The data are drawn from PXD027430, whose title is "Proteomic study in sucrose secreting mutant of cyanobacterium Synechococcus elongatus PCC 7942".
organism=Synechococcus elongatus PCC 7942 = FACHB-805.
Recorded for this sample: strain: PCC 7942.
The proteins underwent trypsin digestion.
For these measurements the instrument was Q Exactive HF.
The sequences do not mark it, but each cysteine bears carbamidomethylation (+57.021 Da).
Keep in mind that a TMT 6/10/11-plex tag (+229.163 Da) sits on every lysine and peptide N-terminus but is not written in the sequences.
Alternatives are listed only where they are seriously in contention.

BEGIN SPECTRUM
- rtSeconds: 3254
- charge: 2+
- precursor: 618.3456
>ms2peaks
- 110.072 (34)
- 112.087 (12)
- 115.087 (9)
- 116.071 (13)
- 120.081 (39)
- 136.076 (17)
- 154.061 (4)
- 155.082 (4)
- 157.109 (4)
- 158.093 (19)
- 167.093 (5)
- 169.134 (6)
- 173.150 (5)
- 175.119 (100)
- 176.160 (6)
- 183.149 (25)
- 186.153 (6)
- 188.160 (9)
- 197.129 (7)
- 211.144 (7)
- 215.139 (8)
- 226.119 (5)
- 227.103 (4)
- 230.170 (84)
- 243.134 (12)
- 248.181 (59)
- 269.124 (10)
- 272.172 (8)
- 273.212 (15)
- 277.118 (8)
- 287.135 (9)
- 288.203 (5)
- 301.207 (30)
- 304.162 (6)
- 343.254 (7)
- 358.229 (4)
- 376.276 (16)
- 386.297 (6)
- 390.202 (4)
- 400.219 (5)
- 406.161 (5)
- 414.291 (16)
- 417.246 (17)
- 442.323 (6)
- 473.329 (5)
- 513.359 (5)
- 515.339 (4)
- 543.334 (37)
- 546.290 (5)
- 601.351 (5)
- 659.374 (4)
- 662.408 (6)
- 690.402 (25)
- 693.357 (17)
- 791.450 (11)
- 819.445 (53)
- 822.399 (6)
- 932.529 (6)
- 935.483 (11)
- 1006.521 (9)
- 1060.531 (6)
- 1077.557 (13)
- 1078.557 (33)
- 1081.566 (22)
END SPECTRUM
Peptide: AIEFEIER
Reliability: 0.99
Next best: nothing close
Mods: only the fixed ones; Calculated mass: 1234.6760 Da; Mass error: +0.5 ppm; Bond coverage: 7 of 7; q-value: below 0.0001
Assigned peaks:
112.087  Imm-R-NH3
120.081  Imm-F
157.109  y1-H2O+
158.093  y1-NH3+
175.119  y1+
215.139  internal IE-CO
230.170  intact tag
243.134  internal IE
273.212  a1+
277.118  internal EF
287.135  y2-NH3+
301.207  b1+
304.162  y2+
386.297  a2+
390.202  internal IEF
400.219  y3-NH3+
406.161  internal EFE
414.291  b2+
417.246  y3+
515.339  a3+
543.334  b3+
546.290  y4+
662.408  a4+
690.402  b4+
693.357  y5+
791.450  a5+
819.445  b5+
822.399  y6+
932.529  b6+
935.483  y7+